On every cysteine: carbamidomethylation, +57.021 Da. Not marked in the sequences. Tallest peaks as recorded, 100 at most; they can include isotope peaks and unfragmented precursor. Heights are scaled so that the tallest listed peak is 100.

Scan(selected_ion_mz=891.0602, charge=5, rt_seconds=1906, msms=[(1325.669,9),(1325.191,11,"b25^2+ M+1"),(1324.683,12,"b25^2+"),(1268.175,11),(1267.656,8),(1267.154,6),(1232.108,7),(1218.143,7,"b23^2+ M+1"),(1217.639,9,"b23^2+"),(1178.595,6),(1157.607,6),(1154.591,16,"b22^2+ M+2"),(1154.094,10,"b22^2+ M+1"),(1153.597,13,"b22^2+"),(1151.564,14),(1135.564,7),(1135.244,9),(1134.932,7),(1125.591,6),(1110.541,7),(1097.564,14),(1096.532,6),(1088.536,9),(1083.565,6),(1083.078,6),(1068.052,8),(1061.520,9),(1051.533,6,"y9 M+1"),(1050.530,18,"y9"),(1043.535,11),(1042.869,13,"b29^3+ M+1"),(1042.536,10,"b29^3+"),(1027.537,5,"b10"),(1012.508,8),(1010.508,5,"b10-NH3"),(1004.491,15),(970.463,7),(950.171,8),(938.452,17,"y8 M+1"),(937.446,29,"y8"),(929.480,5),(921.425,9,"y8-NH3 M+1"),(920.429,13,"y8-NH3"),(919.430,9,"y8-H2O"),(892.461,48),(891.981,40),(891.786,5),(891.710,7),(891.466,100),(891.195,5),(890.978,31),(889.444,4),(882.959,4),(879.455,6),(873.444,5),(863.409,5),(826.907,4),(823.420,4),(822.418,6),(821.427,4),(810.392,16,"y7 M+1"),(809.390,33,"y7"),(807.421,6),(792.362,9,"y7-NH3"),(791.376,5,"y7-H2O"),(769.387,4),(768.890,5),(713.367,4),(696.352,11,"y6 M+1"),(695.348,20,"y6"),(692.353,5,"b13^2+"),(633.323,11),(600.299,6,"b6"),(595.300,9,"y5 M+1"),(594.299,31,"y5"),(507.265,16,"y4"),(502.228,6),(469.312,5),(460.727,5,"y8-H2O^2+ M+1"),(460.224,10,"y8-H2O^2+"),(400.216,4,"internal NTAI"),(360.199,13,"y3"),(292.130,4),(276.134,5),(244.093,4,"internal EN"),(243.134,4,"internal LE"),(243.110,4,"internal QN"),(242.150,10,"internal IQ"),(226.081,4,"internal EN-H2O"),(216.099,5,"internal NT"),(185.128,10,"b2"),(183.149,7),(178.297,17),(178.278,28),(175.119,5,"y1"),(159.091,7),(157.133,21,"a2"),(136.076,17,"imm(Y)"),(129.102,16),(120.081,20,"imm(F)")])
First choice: ALENTAIKADNIEVFAQGHGIIQVDKAYDYLIQNTSFANR (prob. 90%)
PTMs: none
Precursor error: +2.0 ppm
Matched intensity: 45%
Backbone bonds with an ion: 16 of 39
Source protein: Tripeptidyl-peptidase 2 (Tpp2, Q64514)
Residues: 481-520
Taxon: Mus musculus
Observed mass: 4450.265 Da

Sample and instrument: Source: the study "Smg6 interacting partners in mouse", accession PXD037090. Species sampled: Mus musculus. Conditions of this sample: material: chromatoid body from testis; genotype: Smg6 germ-cell conditional knockout (Ngn3-Cre); extract: DDX4 immunoprecipitation (chromatoid body isolation). Cleaved with trypsin. Data were collected with HCD fragmentation on LTQ Orbitrap Elite.